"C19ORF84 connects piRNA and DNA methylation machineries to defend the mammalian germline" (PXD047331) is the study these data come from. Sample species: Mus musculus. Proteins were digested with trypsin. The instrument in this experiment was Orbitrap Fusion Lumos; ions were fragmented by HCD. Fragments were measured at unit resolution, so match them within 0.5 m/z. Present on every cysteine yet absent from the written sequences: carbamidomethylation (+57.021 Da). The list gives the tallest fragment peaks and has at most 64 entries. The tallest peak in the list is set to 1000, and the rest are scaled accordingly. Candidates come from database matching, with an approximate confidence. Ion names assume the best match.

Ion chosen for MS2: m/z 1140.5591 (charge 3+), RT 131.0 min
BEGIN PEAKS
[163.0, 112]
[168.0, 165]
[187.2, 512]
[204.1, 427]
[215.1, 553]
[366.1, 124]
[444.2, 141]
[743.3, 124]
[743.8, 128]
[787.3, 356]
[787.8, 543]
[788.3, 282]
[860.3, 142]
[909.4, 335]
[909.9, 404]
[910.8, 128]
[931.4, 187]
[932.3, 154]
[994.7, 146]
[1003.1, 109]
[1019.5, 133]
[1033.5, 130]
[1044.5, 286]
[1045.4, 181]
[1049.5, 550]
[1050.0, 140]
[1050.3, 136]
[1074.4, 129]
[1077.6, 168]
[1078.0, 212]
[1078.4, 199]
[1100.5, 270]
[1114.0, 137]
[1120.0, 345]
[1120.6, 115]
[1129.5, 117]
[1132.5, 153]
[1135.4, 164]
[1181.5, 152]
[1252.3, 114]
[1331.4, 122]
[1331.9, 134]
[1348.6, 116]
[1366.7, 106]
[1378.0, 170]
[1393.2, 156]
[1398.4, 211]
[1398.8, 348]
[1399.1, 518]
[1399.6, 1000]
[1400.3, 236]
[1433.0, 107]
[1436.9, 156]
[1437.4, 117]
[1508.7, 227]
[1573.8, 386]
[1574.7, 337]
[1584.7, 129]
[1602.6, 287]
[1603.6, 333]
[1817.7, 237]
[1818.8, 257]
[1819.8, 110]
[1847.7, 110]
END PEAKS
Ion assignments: y7 860.3 | y8 931.4 | y9 1044.5 | y14 1573.8 | y14++ 787.8 | y16 1817.7 | y16++ 909.9 | b4 444.2 | b14 1602.6 | b12-H2O 1398.4 | b12-NH3 1399.6 | b14-H2O 1584.7 | y9 iso1 1045.4 | y14 iso1 1574.7 | b14 iso1 1603.6 | y16 iso1 1818.8
Peptide: TTQLIEM[Oxidation]LHADM[Oxidation]SVPFPEGFVIANDVDNKR
How sure: 60%
Close rivals: anything else (confidence 40%)